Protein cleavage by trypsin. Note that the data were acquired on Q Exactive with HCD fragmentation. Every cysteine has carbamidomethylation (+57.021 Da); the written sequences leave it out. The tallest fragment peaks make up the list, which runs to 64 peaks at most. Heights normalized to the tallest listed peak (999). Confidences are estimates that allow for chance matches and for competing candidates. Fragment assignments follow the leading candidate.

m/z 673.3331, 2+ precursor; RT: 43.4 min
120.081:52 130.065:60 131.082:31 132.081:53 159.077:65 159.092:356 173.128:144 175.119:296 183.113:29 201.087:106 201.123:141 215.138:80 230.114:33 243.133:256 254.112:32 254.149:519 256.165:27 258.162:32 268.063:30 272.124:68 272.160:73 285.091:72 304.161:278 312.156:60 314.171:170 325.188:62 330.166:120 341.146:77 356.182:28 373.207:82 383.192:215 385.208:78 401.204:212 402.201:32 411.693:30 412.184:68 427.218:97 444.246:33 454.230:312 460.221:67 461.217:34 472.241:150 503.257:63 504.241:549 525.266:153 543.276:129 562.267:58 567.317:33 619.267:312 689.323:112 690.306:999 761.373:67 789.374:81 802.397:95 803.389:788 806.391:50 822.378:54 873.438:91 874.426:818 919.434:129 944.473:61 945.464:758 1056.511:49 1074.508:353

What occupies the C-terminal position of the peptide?
R, that is, arginine.

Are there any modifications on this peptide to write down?
Yes. Reportable: deamidation on Q12.

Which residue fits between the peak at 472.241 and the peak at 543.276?
Peak-to-peak difference 71.035; matches alanine (A), residue mass 71.037.

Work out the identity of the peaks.
175.119 [y1] | 304.161 [y2] | 504.241 [y4] | 619.267 [y5] | 690.306 [y6] | 803.389 [y7] | 402.201 [y7²⁺] | 874.426 [y8] | 945.464 [y9] | 1074.508 [y10] | 159.077 [b2] | 272.160 [b3] | 401.204 [b4] | 472.241 [b5] | 543.276 [b6] | 254.149 [b3-H2O] | 383.192 [b4-H2O] | 454.230 [b5-H2O] | 525.266 [b6-H2O] | 131.082 [a2] | 373.207 [a4] | 444.246 [a5] | 173.128 [int SL-CO] | 183.113 [int SL-H2O] | 201.087 [int EA] | 201.123 [int SL] | 215.138 [int LE-CO] | 243.133 [int LE] | 254.112 [int EAA-H2O] | 256.165 [int AAI] | 272.124 [int EAA] | 312.156 [int SLE-H2O] | 314.171 [int LEA] | 330.166 [int SLE] | 385.208 [int LEAA]

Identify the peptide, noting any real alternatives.
#1 ASLEAAIADAEQ(+0.98)R	very strong

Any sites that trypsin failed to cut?
There are none.

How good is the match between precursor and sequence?
The error is -0.4 ppm, given a calculated m/z of 673.3333.

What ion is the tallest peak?
Assignment for m/z 690.306: y6, i.e. the last 6 residues (ADAEQR), charge 1+.